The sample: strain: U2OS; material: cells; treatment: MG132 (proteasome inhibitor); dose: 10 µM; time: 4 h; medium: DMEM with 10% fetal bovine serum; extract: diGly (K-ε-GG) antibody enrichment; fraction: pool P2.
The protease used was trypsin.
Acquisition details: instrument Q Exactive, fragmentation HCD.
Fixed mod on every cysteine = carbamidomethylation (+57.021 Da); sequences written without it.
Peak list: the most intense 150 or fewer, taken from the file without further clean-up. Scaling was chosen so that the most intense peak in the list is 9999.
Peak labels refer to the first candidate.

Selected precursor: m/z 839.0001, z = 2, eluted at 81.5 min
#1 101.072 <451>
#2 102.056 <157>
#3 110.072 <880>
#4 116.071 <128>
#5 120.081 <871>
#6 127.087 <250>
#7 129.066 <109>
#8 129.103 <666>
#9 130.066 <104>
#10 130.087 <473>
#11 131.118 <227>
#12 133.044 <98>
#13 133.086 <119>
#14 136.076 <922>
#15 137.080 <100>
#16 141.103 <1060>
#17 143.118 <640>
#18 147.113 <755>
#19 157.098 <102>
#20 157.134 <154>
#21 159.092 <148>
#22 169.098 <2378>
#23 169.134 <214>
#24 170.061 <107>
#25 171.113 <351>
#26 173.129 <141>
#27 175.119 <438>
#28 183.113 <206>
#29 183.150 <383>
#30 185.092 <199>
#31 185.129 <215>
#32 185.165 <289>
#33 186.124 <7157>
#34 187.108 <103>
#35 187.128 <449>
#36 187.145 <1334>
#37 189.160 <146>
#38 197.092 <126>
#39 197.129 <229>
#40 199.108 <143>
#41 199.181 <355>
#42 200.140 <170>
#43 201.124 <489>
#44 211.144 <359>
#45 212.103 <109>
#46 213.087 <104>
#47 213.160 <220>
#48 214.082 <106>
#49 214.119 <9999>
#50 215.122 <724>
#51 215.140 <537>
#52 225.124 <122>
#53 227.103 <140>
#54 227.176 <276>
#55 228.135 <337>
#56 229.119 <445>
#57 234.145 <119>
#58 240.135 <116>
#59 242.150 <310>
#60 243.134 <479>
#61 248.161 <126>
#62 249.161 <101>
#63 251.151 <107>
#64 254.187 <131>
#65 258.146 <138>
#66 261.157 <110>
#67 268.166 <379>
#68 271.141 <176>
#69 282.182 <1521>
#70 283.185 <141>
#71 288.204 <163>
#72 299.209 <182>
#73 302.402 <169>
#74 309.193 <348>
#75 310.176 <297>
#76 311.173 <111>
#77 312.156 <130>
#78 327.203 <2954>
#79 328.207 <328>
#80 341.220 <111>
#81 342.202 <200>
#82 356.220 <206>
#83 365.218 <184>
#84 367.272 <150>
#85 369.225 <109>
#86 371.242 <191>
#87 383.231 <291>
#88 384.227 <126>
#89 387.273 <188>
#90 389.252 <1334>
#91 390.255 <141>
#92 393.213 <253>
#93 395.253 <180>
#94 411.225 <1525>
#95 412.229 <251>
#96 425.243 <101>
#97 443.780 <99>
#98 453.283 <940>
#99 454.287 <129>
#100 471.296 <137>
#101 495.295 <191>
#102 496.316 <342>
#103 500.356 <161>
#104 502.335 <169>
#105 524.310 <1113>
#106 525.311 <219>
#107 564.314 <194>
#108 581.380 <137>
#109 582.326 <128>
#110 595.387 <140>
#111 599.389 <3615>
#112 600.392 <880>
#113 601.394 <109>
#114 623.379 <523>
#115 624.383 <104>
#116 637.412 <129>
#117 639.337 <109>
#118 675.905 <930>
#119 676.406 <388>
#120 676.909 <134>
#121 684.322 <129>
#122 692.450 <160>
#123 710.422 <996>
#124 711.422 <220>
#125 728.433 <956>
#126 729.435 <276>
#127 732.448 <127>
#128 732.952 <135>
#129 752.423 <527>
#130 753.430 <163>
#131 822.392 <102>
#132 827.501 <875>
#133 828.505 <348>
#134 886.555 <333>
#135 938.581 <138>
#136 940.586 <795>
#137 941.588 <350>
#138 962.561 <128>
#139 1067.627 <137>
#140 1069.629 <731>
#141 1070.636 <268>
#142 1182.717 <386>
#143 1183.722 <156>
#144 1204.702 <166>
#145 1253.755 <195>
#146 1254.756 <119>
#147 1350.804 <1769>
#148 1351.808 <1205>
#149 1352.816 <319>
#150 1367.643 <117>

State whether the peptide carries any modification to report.
Modified: yes (a diglycine remnant of ubiquitin on K13).

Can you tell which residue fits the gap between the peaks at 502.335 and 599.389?
A gap of 97.054 fits proline (P), residue mass 97.053.

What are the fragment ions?
147.11 y(1)
389.25 y(2)
502.34 y(3)
599.39 y(4)
728.43 y(5)
827.50 y(6)
940.59 y(7)
1069.63 y(8)
1182.72 y(9)
1253.76 y(10)
1350.80 y(11)
675.91 y(11)^2
732.45 y(12)^2
214.12 b(2)
327.20 b(3)
495.30 b(5)
129.10 y(1)-18
130.09 y(1)-17
371.24 y(2)-18
581.38 y(4)-18
710.42 y(5)-18
197.09 b(2)-17
309.19 b(3)-18
310.18 b(3)-17
186.12 a(2)
299.21 a(3)
141.10 internal PA-28
157.13 internal AL-28
169.10 internal PA
183.15 internal IP-28
185.13 internal AL
185.17 internal VI-28
199.11 internal EP-28
201.12 internal VE-28
211.14 internal IP
213.16 internal VI
215.14 internal LE-28
225.12 internal LE-18
227.10 internal EP
229.12 internal VE
243.13 internal LE
282.18 internal IPA
342.20 internal ELV
356.22 internal LEL
411.23 internal PALE
453.28 internal PIK(+114.04)
524.31 internal PALEL
582.33 internal EPIK(+114.04)
623.38 internal PALELV
102.06 immonium E
187.13 a(2)+i
215.12 b(2)+i
283.19 internal IPA+i
328.21 b(3)+i
390.26 y(2)+i
412.23 internal PALE+i
454.29 internal PIK(+114.04)+i
525.31 internal PALEL+i
600.39 y(4)+i
601.39 y(4)+2i
624.38 internal PALELV+i
676.41 y(11)^2+i
676.91 y(11)^2+2i
711.42 y(5)-18+i
729.44 y(5)+i
732.95 y(12)^2+i
828.51 y(6)+i
941.59 y(7)+i
1070.64 y(8)+i
1183.72 y(9)+i
1254.76 y(10)+i
1351.81 y(11)+i
1352.82 y(11)+2i

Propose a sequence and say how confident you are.
NVIPALELVEPIK(+114.04)K
Reliability: secure

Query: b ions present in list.
b2, b3 and b5.

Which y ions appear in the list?
y1, y2, y3, y4, y5, y6, y7, y8, y9, y10, y11 and y12.

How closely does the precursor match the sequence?
The error is -1.0 ppm, given a calculated m/z of 839.0009.

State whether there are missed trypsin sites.
None.